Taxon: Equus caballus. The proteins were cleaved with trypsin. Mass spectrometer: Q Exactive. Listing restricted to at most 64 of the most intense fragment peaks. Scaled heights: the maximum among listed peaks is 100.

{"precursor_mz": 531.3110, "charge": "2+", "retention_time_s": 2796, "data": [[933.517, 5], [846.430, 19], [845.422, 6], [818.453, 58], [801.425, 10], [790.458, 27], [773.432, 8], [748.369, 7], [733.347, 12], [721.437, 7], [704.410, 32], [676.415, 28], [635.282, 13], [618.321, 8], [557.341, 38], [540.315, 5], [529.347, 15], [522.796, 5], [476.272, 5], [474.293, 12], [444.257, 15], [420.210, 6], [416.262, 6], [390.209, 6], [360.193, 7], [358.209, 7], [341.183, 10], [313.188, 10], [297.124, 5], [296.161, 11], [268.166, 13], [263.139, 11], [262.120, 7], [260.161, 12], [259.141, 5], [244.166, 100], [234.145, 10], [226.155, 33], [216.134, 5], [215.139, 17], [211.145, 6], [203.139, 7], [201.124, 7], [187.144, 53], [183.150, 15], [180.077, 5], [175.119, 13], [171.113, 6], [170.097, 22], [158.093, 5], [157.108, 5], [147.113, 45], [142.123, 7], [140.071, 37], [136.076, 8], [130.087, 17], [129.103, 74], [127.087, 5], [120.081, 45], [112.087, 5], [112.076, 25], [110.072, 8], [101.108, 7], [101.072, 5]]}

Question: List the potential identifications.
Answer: RSSLLFNPK
Confidence: 0.99

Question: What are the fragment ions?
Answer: y2 at 244.166, y1-18 at 129.103, b7 at 818.453, y1 at 147.113, F immonium at 120.081, b5 at 557.341, y2-18 at 226.155, b6 at 704.410, a6 at 676.415, a7 at 790.458, y1-17 at 130.087, b4 at 444.257, a5 at 529.347, b7-17 at 801.425, y3-17 at 341.183, K immonium at 101.108, y3 at 358.209, a4 at 416.262, R-17 immonium at 112.087, parent-17^2 at 522.796, b5-17 at 540.315
Further peaks fit a co-eluting peptide: TLLDIDNTR (2+), giving y1 at 175.119, b2 at 215.139, y3 at 390.209, y5 at 618.321, y6 at 733.347, y7 at 846.430